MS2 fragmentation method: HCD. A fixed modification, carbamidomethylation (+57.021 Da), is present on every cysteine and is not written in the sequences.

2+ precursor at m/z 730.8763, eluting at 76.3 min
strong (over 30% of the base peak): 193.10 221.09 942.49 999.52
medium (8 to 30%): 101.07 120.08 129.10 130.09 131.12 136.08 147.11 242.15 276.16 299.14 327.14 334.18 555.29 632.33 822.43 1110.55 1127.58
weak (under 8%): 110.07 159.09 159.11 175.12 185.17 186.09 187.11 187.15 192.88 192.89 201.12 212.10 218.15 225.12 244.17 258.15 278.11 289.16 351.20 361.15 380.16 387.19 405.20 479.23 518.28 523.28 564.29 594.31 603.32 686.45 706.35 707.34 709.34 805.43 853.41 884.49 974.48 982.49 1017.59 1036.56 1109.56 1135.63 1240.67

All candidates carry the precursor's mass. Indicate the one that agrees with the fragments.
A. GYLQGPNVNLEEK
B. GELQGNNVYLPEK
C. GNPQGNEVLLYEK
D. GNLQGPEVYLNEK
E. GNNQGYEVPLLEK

Result: A, GYLQGPNVNLEEK. Per candidate, the matched b and y ions number 12 for A, 2 for B, 2 for C, 2 for D and 2 for E.

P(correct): 0.99
Fragment matches:
101.07: imm(Q)
129.10: y1-H2O
130.09: y1-NH3
136.08: imm(Y)
147.11: y1
186.09: int QG
193.10: a2
212.10: int PN
221.09: b2
242.15: int LQ
258.15: y2-H2O
276.16: y2
334.18: b3
387.19: y3-H2O
405.20: y3
518.28: y4
555.29: y10-H2O²⁺
564.29: y10²⁺
632.33: y5
942.49: y8
982.49: y9-NH3
999.52: y9
1109.56: y10-H2O
1110.55: y10-NH3
1127.58: y10
1240.67: y11